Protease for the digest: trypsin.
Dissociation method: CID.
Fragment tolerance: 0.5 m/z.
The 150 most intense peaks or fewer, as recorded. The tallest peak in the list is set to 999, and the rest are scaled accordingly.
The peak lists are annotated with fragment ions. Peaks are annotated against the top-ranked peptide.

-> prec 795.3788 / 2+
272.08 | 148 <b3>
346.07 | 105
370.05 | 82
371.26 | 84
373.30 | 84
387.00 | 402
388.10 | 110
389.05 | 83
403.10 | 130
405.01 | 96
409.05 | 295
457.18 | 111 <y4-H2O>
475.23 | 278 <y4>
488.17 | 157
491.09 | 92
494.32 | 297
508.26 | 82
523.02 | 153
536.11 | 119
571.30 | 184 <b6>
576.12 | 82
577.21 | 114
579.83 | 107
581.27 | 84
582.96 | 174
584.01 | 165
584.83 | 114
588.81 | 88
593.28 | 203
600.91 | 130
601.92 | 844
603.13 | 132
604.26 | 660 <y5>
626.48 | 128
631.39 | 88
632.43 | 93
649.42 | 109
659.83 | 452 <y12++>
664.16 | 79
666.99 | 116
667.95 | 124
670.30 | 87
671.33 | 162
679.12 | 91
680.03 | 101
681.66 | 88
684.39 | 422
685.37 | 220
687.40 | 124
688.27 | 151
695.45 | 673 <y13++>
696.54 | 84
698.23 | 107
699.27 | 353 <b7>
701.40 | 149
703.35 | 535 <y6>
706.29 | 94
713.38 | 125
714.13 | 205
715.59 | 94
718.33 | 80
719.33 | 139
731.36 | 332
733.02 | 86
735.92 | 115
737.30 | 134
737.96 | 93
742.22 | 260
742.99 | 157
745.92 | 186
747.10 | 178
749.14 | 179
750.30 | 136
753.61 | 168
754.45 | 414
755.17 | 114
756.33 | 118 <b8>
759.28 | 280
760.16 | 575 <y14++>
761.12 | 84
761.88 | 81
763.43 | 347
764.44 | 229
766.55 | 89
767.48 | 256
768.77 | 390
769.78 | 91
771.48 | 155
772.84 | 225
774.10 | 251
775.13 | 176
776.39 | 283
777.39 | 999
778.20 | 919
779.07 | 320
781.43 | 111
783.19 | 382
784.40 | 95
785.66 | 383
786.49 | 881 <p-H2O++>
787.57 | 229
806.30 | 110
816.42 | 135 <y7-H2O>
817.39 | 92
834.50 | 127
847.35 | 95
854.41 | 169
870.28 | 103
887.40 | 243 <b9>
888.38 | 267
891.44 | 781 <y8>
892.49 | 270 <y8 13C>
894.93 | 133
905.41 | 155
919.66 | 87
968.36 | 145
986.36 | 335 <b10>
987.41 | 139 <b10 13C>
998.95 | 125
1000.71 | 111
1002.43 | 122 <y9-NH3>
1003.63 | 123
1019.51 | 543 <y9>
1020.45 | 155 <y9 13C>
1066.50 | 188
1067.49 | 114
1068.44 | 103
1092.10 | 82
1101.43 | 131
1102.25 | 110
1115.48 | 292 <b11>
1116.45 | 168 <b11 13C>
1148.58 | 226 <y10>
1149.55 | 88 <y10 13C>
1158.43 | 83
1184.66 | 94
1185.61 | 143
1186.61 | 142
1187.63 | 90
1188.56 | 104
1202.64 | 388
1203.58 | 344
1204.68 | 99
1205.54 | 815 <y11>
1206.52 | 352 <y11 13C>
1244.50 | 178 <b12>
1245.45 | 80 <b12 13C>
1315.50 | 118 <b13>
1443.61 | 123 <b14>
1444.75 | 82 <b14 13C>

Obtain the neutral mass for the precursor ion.
By the relation M = (m/z − 1.00728) × 2, M is 1588.743 Da.

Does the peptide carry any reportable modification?
No.

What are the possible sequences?
AEALGEQGMVEEAQK, probability 0.99

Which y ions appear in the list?
y4, y5, y6, y8, y9, y10, y11, y12, y13 and y14.